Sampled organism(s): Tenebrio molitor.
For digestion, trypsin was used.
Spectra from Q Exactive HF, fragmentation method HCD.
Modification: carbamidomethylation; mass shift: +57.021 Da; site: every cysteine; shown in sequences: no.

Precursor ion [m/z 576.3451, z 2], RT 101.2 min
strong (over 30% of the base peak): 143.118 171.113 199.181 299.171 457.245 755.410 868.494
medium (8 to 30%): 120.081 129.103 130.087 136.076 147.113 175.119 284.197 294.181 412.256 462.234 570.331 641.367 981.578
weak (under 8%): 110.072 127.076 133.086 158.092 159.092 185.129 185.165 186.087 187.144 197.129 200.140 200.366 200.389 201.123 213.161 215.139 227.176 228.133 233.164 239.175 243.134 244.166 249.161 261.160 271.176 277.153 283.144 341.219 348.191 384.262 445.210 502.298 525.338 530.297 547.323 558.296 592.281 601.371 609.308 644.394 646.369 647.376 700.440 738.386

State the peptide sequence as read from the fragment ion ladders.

Charge 2+ and m/z 576.3451 put the neutral mass of the precursor at 1150.676 Da.

From the C-terminus, the y series, with water plus one proton (19.018) as its origin:
y1 147.113: +128.095 = K
y2 294.181: +147.068 = F
y3 457.245: +163.064 = Y
y4 570.331: +113.086 = L/I
y5 641.367: +71.036 = A
y6 755.410: +114.043 = N
y7 868.494: +113.084 = L/I
y8 981.578: +113.084 = L/I
The last y ion falls 170.10 short of MH+, which corresponds to tentatively A + V, or G + L/I, order unknown

b series, N-terminal end first, starting from the mass of a proton (1.007):
b2 171.113: +170.106 = tentatively A + V, or G + L/I, order unknown
b3 284.197: +113.084 = L/I

What the steps support is [170.106]LLNALYFK; they leave the rest open. L stands for leucine or isoleucine, which have the same mass.

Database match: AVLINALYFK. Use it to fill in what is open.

- AV: calculated 170.106, observed 170.106
Its calculated mass is 1150.675 Da, and the precursor gives 1150.676.

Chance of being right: 99%
Fragment ions: imm. F at 120.081; y1-H2O at 129.103; y1-NH3 at 130.087; imm. Y at 136.076; a2 at 143.118; y1 at 147.113; int. NA-CO at 158.092; b2 at 171.113; int. AL at 185.129; int. VL-CO at 185.165; int. NA at 186.087; int. LI-CO at 199.181; int. IN-CO at 200.140; int. VL at 213.161; int. LI at 227.176; int. IN at 228.133; y2-NH3 at 277.153; b3 at 284.197; y2 at 294.181; int. INA at 299.171; int. LIN at 341.219; int. ALY at 348.191; int. LINA at 412.256; y3 at 457.245; int. NALY at 462.234; y4 at 570.331; y5 at 641.367; y6-NH3 at 738.386; y6 at 755.410; y7 at 868.494; y8 at 981.578